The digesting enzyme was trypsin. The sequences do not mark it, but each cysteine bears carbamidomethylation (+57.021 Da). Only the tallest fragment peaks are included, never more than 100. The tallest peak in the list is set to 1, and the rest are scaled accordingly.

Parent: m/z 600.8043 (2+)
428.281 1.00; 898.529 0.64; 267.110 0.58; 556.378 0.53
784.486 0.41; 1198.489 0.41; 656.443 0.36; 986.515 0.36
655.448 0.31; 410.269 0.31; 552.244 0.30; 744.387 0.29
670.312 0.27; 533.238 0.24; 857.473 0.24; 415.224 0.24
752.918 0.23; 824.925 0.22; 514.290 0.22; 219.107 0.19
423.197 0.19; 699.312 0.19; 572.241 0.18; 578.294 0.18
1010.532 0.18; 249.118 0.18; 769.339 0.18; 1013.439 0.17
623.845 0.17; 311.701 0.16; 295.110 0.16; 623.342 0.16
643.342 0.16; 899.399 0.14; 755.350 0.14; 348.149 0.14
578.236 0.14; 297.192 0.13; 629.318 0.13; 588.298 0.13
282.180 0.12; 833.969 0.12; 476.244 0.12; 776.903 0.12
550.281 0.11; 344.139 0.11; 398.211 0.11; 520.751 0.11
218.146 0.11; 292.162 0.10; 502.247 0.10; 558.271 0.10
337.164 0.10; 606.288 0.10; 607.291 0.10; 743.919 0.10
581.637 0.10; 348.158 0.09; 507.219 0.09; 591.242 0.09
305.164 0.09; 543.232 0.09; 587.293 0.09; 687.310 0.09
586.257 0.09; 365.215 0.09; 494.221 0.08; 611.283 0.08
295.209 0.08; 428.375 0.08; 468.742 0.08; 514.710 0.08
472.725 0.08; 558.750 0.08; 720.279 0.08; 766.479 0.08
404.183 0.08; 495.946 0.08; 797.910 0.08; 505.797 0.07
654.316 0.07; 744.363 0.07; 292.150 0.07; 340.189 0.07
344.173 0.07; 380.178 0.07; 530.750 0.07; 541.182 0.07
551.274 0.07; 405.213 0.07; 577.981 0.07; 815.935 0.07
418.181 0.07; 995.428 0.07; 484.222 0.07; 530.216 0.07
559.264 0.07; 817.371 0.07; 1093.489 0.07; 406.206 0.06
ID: DVELTEVGPNK
Conf.: probable
Alternatives: -
Formula: C51H85N13O20; Theoretical neutral mass: 1199.6034 Da; Precursor mass error: -7.8 ppm; Intensity explained: 12%; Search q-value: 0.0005; Observed mass: 1199.594 Da; Cleavage: one end was not made by the enzyme
Fragment annotation: 344.139 = b3; 398.211 = y4-NH3; 415.224 = y4; 514.290 = y5; 558.271 = b5; 643.342 = y6; 687.310 = b6; 744.387 = y7; 857.473 = y8; 986.515 = y9